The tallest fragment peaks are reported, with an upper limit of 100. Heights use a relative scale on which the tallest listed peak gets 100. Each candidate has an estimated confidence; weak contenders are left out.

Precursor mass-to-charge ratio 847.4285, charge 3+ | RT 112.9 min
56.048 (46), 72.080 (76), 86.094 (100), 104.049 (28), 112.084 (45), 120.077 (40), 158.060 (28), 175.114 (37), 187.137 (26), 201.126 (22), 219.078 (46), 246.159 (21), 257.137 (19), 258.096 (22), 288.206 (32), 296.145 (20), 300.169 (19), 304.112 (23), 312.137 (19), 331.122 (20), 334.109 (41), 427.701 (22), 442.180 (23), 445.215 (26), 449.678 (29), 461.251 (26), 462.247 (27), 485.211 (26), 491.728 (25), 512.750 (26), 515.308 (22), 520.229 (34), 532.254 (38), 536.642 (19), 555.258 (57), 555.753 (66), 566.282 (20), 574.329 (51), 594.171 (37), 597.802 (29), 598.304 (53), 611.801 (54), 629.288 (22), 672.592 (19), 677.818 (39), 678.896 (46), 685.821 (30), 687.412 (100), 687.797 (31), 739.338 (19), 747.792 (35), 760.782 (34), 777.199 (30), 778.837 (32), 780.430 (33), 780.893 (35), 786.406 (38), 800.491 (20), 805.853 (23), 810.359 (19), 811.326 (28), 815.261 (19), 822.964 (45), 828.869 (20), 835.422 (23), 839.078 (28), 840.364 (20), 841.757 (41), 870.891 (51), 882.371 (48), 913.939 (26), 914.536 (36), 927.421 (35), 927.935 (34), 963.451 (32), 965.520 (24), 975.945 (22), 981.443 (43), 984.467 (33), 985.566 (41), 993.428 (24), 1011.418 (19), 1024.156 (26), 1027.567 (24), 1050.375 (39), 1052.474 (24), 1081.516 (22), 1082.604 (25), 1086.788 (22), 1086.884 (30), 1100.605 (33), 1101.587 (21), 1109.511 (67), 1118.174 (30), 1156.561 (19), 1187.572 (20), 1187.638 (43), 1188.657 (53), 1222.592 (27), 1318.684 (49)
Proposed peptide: IDDHVAC(+57.02)AVAGIMSDANILINTAR, probability 99%
PTMs: carbamidomethylation on C7
Monoisotopic mass: 2539.2523 Da
Error: +4.5 ppm
Bonds covered: 16 of 23
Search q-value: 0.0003
Protein: Proteasome subunit alpha type (L484_017207, W9R3I6)
Position in protein: 68-91
Precursor neutral mass: 2539.264 Da
Order not shown by the fragments: I1-D2, D3-C7, N21-T22, A23-R24
Peak labels:
- y2, 246.159
- y4, 461.251
- y5, 574.329
- y6, 687.412
- y7, 800.491
- y8, 914.536
- y9, 985.566
- y10, 1100.605
- y11, 1187.638
- y12, 1318.684
- y22^2+, 1156.561
- b7, 811.326
- b8, 882.371
- b9, 981.443
- b10, 1052.474
- b11, 1109.511
- b11^2+, 555.258
- b12, 1222.592
- b12^2+, 611.801
- b17^2+, 870.891
- b18^2+, 927.421
- y10-H2O, 1082.604
- b9-H2O, 963.451
- a2, 201.126
- p-NH3^3+, 841.757
- MSD internal, 334.109
- immonium V, 72.080
- immonium L/I, 86.094

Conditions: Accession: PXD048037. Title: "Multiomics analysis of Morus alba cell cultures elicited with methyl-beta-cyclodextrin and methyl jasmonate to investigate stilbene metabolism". Species of origin: Morus alba. Experimental condition: material: suspension culture cells; extract: total protein, phenol extraction, tryptic digest. The digesting enzyme was trypsin. Spectra were acquired by CID fragmentation; the instrument was 6550 iFunnel Q-TOF LC/MS.